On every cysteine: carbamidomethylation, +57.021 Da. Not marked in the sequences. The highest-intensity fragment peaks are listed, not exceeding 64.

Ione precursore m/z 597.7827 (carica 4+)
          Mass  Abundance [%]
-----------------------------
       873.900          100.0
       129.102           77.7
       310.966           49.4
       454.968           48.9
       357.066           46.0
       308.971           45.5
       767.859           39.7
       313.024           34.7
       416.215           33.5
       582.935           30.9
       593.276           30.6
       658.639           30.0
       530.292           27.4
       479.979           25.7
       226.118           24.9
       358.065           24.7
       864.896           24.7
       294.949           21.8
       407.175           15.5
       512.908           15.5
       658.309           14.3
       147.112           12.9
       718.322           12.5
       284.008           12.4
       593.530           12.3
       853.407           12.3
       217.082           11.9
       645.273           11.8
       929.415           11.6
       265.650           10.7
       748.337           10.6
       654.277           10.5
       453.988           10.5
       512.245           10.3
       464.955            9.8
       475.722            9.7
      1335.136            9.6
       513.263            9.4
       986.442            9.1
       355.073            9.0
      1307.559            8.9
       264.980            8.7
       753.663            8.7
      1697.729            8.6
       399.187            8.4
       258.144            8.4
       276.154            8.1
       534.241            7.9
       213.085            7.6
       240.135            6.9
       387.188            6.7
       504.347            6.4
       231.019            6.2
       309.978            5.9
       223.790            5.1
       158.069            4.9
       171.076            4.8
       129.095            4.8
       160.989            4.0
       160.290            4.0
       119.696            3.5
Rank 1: KTDAPQPDVKEEEEEKEEEK selected as M+1 (confidence 0.90)
PTMs: none
Calculated mass: 2386.1024 Da
Explained intensity: 46%
Backbone bonds with an ion: 10 of 19
Taxon: Homo sapiens
Residues whose order the peaks leave open: T2-A4, P7-D8, E11-K16
Assigned peaks: 129.10 [y1-H2O], 147.11 [y1], 258.14 [y2-H2O], 276.15 [y2], 387.19 [y3-H2O], 399.19 [b4-NH3], 416.22 [b4], 512.25 [y12+++], 513.26 [b5], 534.24 [y4], 582.94 [y14+++], 593.28 [precursor-NH3++++], 593.53 [precursor-NH3++++ 13C], 645.27 [y10-H2O++], 654.28 [y10++], 718.32 [y11++], 753.66 [y19+++], 767.86 [y12++], 853.41 [b8], 864.90 [y14-H2O++], 873.90 [y14++], 929.42 [y15-NH3++], 986.44 [y16++], 1307.56 [y10]

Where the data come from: Sample species: Homo sapiens. Enzyme: trypsin. Fragmentation: HCD.